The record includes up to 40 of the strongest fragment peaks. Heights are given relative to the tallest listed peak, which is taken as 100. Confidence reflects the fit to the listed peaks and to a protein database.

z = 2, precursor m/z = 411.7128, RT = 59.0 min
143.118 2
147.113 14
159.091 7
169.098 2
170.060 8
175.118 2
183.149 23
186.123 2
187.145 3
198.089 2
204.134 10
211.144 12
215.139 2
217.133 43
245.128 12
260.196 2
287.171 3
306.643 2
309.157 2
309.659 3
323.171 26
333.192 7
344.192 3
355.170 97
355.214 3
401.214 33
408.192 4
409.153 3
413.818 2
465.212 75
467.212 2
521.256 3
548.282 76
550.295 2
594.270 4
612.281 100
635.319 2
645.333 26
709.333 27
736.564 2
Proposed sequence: LPFGGM(ox)GK (0.99)
Elemental formula: C37H59N9O10S | Explained intensity: 91% | Cleavages seen: 6 of 7 | Measured neutral mass: 821.411 Da | Order taken from the database: G5-M6
Peak identities:
143.118 2 ?
147.113 14 y1
159.091 7 ?
169.098 2 ?
170.060 8 ?
175.118 2 ?
183.149 23 a2
186.123 2 y2-H2O
187.145 3 ?
198.089 2 ?
204.134 10 y2
211.144 12 b2
215.139 2 ?
217.133 43 int PF-CO
245.128 12 int PF
260.196 2 ?
287.171 3 y3-CH4SO
306.643 2 y6^2+
309.157 2 ?
309.659 3 ?
323.171 26 y7-CH4SO^2+
333.192 7 ?
344.192 3 y4-CH4SO
355.170 97 y7^2+
355.214 3 ?
401.214 33 y5-CH4SO
408.192 4 y4
409.153 3 int FGGM(ox)
413.818 2 ?
465.212 75 y5
467.212 2 ?
521.256 3 ?
548.282 76 y6-CH4SO
550.295 2 ?
594.270 4 ?
612.281 100 y6
635.319 2 ?
645.333 26 y7-CH4SO
709.333 27 y7
736.564 2 ?

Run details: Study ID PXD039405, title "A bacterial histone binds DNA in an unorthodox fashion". Recorded for this sample: organism: Bdellovibrio bacteriovorus; material: cells; extract: whole cell extract; method: Q Exactive, HCD, 120 min gradient. Digested with trypsin. Acquired with HCD fragmentation.